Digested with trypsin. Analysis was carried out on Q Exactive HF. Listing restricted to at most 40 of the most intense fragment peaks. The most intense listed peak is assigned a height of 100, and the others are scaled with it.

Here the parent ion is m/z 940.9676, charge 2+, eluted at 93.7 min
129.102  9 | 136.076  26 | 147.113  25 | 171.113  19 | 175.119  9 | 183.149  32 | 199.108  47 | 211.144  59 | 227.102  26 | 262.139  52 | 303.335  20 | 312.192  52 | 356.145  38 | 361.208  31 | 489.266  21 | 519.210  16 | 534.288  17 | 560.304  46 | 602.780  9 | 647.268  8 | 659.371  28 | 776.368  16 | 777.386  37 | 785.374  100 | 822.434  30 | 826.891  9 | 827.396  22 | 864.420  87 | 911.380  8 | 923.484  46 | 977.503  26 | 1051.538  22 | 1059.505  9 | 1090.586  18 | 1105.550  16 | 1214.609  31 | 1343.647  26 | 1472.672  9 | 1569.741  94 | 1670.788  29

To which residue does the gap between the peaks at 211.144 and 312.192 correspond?
The gap equals 101.048 and corresponds to threonine (T), which has a residue mass of 101.048.

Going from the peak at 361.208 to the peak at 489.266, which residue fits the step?
The residue matching the gap of 128.058 is glutamine (Q), residue mass 128.059.

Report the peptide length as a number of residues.
A total of 16 residues.

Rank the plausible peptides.
LPTPEEYQTYVAQVDK
Confidence: 99%

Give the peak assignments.
y1 (147.11), y2 (262.14), y3 (361.21), y4 (489.27), y5 (560.30), y6 (659.37), y7 (822.43), y8 (923.48), y9 (1051.54), y10 (1214.61), y11 (1343.65), y13 (1569.74), y13 2+ (785.37), y14 (1670.79), b2 (211.14), b3 (312.19), b9 (1059.51), y1-H2O (129.10), y13-H2O 2+ (776.37), y14-H2O 2+ (826.89), a2 (183.15), internal-VA (171.11), internal-PT (199.11), internal-PE (227.10), internal-PEE (356.15), internal-PEEY (519.21), internal-PEEYQ (647.27), Y immonium (136.08)

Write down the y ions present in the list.
y1, y2, y3, y4, y5, y6, y7, y8, y9, y10, y11, y13 and y14.

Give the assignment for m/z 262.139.
m/z 262.139 = y2; the last 2 residues (DK), charge 1+.

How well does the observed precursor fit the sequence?
The deviation from the calculated m/z of 940.9675 is +0.2 ppm.